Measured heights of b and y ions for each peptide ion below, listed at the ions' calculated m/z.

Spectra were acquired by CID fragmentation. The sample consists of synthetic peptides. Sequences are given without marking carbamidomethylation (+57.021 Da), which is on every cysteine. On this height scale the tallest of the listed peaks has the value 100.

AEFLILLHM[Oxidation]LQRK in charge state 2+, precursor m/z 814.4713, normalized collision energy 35
741.419, 100 (b12^2);
687.408, 70 (b6);
828.451, 69 (y6);
941.535, 66 (y7);
714.431, 62 (y11^2);
1054.619, 58 (y8);
800.492, 55 (b7);
574.324, 46 (b5);
461.239, 37 (b4);
691.392, 34 (y5);
937.551, 33 (b8);
348.155, 32 (b3);
544.357, 29 (y4);
303.214, 22 (y2);
1084.586, 19 (b9);
1167.703, 18 (y9);
431.272, 17 (y3);
527.813, 15 (y8^2);
1325.729, 13 (b11);
584.355, 12 (y9^2);
1197.670, 11 (b10);
1481.830, 10 (b12);
663.368, 5 (b11^2);
599.339, 5 (b10^2);
469.279, 4 (b8^2);
1280.787, 4 (y10);
471.271, 3 (y7^2);
1427.856, 1 (y11)

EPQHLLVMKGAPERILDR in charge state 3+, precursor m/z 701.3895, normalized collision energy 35
749.432, 100 (y13^2);
805.974, 50 (y14^2);
874.504, 30 (y15^2);
643.356, 16 (y11^2);
692.890, 16 (y12^2);
964.525, 15 (b17^2);
513.788, 14 (y9^2);
336.711, 12 (y5^2);
577.836, 9 (y10^2);
938.533, 7 (y16^2);
449.759, 4 (y7^2);
485.277, 3 (y8^2);
672.415, 3 (y5);
898.510, 2 (y7);
516.314, 2 (y4);
605.304, 1 (b5);
801.458, 1 (y6);
907.011, 1 (b16^2);
817.457, 1 (b7);
850.469, 1 (b15^2);
403.230, 1 (y3);
492.220, 1 (b4);
1076.592, 1 (b9);
602.829, 1 (b11^2);
1026.569, 1 (y9);
718.388, 1 (b6);
290.146, 1 (y2);
948.497, 1 (b8);
409.232, 1 (b7^2);
651.355, 1 (b12^2);
355.161, 1 (b3);
401.233, 1 (y6^2);
227.103, 1 (b2);
303.156, 1 (b5^2);
793.927, 1 (b14^2);
715.877, 1 (b13^2);
969.548, 1 (y8);
1430.746, 1 (b13);
1204.651, 1 (b11)

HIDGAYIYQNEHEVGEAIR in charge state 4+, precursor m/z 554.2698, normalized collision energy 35
722.844, 100 (y12^2);
545.304, 37 (y5);
657.299, 36 (b6);
519.927, 30 (y13^3);
520.262, 30 (y9^2);
641.313, 26 (y11^2);
482.232, 25 (y12^3);
770.383, 21 (b7);
779.386, 19 (y13^2);
385.695, 17 (b7^2);
467.227, 14 (b8^2);
494.236, 10 (b5);
577.283, 10 (y10^2);
785.850, 9 (b13^2);
652.799, 9 (b11^2);
524.236, 9 (b13^3);
455.741, 7 (y8^2);
574.281, 7 (y14^3);
531.256, 7 (b9^2);
835.384, 5 (b14^2);
588.278, 5 (b10^2);
680.653, 4 (b18^3);
619.280, 4 (b16^3);
427.878, 4 (y11^3);
773.415, 4 (y7);
644.373, 4 (y6);
359.240, 3 (y3);
488.283, 3 (y4);
693.004, 3 (y18^3);
576.266, 3 (b15^3);
329.153, 3 (b6^2);
387.211, 3 (y7^2);
597.960, 2 (y15^3);
481.221, 2 (b12^3);
423.199, 2 (b4);
616.967, 2 (y16^3);
288.203, 2 (y2);
933.446, 2 (b8);
212.103, 2 (b4^2);
655.310, 1 (y17^3);
721.328, 1 (b12^2);
244.645, 1 (y4^2);
322.690, 1 (y6^2);
366.177, 1 (b3);
175.119, 1 (y1);
273.156, 1 (y5^2);
251.150, 1 (b2);
928.416, 1 (b16^2);
963.935, 1 (b17^2);
347.177, 1 (y9^3);
860.918, 1 (y14^2);
385.191, 1 (y10^3);
982.461, 1 (y17^2);
896.437, 1 (y15^2);
247.622, 1 (b5^2);
304.163, 1 (y8^3);
1061.505, 1 (b9);
910.474, 1 (y8);
1020.477, 1 (b18^2)